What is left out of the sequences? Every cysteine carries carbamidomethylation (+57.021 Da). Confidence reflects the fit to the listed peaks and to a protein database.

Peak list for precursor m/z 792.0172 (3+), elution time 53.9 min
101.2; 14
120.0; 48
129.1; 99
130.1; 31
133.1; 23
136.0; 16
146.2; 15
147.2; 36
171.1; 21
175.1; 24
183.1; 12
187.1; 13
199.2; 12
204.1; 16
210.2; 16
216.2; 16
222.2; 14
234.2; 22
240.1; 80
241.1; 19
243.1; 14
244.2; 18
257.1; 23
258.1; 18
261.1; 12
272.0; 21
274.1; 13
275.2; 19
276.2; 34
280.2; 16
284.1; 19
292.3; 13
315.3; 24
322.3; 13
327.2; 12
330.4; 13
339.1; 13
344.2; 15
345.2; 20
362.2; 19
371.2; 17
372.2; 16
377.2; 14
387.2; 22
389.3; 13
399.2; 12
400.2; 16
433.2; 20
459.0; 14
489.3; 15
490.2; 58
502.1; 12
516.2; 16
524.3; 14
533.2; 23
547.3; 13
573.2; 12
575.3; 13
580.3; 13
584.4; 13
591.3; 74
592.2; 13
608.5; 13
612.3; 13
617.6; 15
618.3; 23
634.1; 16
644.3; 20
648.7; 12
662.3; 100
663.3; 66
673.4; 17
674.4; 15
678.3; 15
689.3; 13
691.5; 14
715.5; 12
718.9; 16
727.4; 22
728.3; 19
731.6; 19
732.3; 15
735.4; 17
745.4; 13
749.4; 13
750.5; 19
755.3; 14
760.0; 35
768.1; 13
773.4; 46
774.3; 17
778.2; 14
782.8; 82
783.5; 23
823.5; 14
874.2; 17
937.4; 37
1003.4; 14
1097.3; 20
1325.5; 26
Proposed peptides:
1) SGIGW(+31.99)TGSGGEQQCFQATGAQSK | 90%
Modified residues: dioxidation on W5 | Theoretical neutral mass: 2373.0292 Da | Precursor mass error: +0.3 ppm | Matched intensity: 34% | Cleavages seen: 11 of 22 | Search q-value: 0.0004 | Precursor neutral mass: 2373.030 Da | Residues whose order the peaks leave open: S1-W5, T6-Q12, F15-Q16
Labelled peaks:
| m/z | ion |
|---|---|
| 147.2 | y1 |
| 234.2 | y2 |
| 362.2 | y3 |
| 433.2 | y4 |
| 490.2 | y5 |
| 591.3 | y6 |
| 662.3 | y7 |
| 937.4 | y9 |
| 1097.3 | y10 |
| 533.2 | b5 |
| 575.3 | b12(2+) |
| 129.1 | y1-18 |
| 216.2 | y2-18 |
| 344.2 | y3-18 |
| 345.2 | y3-17 |
| 644.3 | y7-18 |
| 240.1 | b3-18 |
| 1003.4 | b11-18 |
| 120.0 | immonium F |
| 592.2 | y6 iso1 |

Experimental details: enzyme=trypsin. Instrument | Orbitrap Fusion Lumos. Fragment m/z values are accurate only to about 0.5.